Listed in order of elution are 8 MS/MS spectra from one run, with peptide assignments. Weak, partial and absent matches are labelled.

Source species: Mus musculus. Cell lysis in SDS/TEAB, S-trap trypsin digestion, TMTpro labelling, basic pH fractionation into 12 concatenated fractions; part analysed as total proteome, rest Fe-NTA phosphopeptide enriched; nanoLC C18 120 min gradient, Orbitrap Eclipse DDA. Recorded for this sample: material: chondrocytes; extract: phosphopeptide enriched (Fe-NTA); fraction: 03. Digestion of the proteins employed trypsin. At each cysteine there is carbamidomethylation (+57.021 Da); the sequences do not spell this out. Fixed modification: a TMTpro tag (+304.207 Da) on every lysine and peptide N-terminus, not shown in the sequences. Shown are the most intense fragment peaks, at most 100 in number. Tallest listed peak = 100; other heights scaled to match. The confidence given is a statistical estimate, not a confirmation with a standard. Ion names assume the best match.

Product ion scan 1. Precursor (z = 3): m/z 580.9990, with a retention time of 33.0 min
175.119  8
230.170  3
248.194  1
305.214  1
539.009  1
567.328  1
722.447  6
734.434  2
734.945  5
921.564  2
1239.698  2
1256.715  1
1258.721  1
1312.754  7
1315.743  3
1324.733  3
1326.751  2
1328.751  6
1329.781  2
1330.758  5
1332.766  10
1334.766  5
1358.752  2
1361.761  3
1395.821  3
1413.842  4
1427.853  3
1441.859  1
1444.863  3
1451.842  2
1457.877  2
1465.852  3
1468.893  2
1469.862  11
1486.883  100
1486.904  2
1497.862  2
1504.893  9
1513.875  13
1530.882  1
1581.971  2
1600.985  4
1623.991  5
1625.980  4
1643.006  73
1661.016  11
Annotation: no assignments
Top candidate: no reliable match

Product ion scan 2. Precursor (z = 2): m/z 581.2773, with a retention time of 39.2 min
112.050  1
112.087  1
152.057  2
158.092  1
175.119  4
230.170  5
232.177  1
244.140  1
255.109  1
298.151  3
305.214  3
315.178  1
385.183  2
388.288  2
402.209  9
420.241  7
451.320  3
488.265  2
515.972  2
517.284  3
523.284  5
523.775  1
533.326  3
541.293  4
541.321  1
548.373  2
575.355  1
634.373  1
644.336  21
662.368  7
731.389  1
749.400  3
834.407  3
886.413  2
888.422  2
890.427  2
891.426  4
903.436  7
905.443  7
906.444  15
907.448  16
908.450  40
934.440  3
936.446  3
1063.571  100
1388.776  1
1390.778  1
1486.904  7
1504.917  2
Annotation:
mz,ion
175.119,y(1) +R
420.241,b(1) +D
533.326,b(2) +L
662.368,b(3) +E
749.400,b(4) +S
158.092,y(1)-NH3
244.140,y(2)-H3PO4
315.178,y(3)-H3PO4
402.209,y(4)-H3PO4
644.336,y(6)-H3PO4
731.389,b(4)-H2O
634.373,a(3)
112.087,imm R-NH3
305.214,intact tag
Top candidate: DLESAS(ph)R, probability 85% or DLES(ph)ASR, probability 10%
The peaks do not settle the modification site.
Cleavages seen: 5 of 6
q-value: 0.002
Protein match: Nesprin-1 (Syne1, Q6ZWR6)

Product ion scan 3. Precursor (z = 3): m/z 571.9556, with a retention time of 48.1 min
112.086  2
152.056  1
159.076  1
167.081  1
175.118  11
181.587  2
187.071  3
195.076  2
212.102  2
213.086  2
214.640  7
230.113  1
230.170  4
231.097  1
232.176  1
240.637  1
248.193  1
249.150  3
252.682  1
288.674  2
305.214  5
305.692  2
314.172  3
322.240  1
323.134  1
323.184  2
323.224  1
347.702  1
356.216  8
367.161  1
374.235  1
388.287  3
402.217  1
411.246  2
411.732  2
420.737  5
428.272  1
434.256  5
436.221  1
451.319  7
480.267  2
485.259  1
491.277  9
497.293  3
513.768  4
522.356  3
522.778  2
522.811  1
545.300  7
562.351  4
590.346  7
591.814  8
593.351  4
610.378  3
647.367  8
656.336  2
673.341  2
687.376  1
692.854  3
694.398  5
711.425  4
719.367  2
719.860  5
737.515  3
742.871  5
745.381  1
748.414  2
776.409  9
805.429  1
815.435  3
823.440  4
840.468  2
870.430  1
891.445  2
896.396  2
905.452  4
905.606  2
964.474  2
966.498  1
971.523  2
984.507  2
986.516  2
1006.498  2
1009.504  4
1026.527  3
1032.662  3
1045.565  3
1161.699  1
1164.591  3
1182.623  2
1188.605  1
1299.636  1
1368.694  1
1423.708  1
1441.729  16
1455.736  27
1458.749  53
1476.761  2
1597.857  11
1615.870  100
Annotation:
mz,ion
175.118,y(1) +R
428.272,y(3) +PR
214.640,y(3)++
434.256,b(1) +E
491.277,b(2) +G
590.346,b(3) +V
647.367,b(4) +G
776.409,b(5) +E
905.452,b(6) +E
1006.498,b(7) +T
411.246,y(3)-NH3
497.293,y(4)-H3PO4
249.150,y(4)-H3PO4++
610.378,y(5)-H3PO4
305.692,y(5)-H3PO4++
711.425,y(6)-H3PO4
356.216,y(6)-H3PO4++
840.468,y(7)-H3PO4
420.737,y(7)-H3PO4++
485.259,y(8)-H3PO4++
1026.527,y(9)-H3PO4
513.768,y(9)-H3PO4++
1182.623,y(11)-H3PO4
591.814,y(11)-H3PO4++
1188.605,b(9)-H3PO4
562.351,a(3)
748.414,a(5)
112.086,imm R-NH3
305.214,intact tag
Top candidate: EGVGEETLS(ph)PRR, probability 99%
Cleavages seen: 9 of 11
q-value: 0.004
Protein match: Cingulin-like protein 1 (Cgnl1, Q6AW69)

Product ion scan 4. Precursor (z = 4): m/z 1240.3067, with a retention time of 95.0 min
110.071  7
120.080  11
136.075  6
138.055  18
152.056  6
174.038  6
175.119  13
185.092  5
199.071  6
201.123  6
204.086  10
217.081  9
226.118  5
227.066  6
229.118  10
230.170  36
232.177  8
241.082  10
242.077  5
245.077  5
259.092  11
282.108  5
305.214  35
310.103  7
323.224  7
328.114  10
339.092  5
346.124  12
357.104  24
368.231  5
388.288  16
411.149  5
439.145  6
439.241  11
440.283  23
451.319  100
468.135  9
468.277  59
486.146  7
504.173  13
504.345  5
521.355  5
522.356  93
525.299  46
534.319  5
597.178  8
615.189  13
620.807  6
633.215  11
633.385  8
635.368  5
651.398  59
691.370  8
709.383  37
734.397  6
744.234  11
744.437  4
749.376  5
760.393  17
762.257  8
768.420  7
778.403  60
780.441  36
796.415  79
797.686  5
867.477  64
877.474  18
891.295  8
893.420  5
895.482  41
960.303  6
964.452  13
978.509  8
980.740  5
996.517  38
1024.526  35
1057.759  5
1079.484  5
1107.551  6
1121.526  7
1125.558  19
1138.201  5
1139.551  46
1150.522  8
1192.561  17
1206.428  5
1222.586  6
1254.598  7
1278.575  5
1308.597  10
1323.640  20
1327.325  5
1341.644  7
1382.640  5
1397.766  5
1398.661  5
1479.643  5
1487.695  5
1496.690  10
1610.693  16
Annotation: no assignments
Top candidate: unassigned

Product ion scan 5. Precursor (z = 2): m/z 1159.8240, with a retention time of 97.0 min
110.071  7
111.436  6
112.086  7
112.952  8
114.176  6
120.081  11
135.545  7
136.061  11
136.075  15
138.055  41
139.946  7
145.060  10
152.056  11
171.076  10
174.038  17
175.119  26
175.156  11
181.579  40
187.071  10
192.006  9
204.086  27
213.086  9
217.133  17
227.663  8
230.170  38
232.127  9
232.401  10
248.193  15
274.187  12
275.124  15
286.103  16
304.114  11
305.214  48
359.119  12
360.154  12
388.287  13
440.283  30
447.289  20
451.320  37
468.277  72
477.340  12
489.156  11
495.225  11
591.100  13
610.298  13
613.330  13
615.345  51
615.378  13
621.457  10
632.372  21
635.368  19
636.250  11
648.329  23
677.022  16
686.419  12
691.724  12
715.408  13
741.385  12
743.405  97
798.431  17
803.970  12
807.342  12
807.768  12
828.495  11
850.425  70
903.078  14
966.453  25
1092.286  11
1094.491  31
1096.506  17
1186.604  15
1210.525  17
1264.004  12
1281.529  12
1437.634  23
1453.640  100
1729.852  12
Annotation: no assignments
Top candidate: unassigned

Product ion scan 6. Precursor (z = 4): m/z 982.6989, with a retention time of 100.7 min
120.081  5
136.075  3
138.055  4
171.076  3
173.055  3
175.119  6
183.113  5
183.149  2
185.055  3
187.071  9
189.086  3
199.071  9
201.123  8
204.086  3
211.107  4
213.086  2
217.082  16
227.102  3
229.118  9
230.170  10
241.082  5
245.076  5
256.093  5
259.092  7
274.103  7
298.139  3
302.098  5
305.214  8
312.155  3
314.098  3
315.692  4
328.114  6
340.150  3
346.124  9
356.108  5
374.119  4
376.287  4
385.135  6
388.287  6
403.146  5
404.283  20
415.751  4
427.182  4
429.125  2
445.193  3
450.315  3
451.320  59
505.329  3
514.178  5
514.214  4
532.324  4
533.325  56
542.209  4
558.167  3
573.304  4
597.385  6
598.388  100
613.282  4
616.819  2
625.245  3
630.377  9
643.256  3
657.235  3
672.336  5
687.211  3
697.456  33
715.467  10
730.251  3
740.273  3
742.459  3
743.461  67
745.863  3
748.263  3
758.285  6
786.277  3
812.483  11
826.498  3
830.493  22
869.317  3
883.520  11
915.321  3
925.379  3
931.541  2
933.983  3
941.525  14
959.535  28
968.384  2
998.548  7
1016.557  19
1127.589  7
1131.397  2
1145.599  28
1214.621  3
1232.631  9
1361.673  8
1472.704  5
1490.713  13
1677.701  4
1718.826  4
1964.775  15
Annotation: no assignments
Top candidate: not identified

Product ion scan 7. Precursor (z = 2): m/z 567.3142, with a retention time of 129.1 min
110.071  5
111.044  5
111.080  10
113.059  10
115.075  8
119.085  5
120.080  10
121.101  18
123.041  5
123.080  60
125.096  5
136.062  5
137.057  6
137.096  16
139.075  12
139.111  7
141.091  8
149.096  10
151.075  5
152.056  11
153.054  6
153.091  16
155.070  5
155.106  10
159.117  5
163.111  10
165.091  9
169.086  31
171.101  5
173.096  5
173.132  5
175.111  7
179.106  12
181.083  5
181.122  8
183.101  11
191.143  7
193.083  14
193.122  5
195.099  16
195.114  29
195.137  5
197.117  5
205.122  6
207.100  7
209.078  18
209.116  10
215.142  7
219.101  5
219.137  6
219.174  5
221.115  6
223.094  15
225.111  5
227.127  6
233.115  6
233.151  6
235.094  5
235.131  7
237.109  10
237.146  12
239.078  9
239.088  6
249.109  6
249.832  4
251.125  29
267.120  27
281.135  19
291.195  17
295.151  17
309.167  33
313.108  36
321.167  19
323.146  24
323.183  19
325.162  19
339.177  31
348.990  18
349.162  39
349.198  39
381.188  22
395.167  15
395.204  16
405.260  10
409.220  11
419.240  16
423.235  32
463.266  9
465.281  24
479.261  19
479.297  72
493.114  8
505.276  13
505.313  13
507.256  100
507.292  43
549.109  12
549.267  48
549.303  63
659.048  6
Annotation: no assignments
Top candidate: no reliable match

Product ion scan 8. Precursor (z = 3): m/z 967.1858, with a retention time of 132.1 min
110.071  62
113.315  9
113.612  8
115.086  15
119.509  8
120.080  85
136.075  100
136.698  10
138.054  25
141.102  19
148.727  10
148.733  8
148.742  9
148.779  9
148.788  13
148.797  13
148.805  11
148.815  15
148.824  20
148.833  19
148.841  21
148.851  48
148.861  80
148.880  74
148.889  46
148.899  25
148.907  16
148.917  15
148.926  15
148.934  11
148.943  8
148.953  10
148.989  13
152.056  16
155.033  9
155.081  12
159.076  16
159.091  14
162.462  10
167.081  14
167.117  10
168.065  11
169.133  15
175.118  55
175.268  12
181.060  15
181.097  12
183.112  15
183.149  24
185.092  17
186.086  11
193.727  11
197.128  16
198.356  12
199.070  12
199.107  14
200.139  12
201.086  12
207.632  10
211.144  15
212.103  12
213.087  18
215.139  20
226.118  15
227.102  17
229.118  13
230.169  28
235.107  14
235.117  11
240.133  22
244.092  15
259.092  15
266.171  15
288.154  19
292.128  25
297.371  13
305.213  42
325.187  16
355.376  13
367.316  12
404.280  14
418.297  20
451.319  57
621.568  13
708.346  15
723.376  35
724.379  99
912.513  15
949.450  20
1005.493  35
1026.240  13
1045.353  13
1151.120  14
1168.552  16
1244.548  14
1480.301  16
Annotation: no assignments
Top candidate: unknown